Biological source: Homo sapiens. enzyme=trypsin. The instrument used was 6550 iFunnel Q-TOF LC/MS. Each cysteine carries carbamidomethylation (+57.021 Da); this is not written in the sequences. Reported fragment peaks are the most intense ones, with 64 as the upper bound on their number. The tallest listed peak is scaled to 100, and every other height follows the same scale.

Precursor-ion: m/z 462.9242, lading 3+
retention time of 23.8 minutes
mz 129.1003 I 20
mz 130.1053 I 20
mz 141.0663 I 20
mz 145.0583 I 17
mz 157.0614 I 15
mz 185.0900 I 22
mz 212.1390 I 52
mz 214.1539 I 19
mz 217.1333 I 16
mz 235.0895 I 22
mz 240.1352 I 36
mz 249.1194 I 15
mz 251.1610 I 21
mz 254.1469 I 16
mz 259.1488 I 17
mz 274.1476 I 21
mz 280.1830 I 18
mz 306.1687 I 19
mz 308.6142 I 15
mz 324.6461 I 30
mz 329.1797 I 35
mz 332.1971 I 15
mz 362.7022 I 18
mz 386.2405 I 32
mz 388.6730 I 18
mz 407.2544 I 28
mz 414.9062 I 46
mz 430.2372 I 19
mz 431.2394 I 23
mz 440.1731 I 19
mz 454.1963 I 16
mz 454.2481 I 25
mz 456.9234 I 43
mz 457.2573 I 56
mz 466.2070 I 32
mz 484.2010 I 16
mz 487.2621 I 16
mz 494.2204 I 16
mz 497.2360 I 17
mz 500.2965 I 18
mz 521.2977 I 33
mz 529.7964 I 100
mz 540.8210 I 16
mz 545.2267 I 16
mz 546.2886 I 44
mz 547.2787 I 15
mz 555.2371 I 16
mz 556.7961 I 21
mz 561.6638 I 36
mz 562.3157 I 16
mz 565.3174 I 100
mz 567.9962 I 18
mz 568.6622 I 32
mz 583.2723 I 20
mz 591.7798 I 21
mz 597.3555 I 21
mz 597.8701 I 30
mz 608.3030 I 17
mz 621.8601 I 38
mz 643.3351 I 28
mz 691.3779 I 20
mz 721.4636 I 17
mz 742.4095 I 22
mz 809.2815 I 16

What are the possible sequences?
{"GSLAADKVVEEIR": "99%"}

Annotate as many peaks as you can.
mz,ion
546.2886,y4
529.7964,y9 2+
565.3174,y10 2+
621.8601,y11 2+
414.9062,y11 3+
145.0583,b2
329.1797,b4
643.3351,b7
742.4095,b8
556.7961,y10-NH3 2+
240.1352,b3-H2O
497.2360,b6-H2O
362.7022,b8-H2O 2+
456.9234,p-H2O 3+
457.2573,p-NH3 3+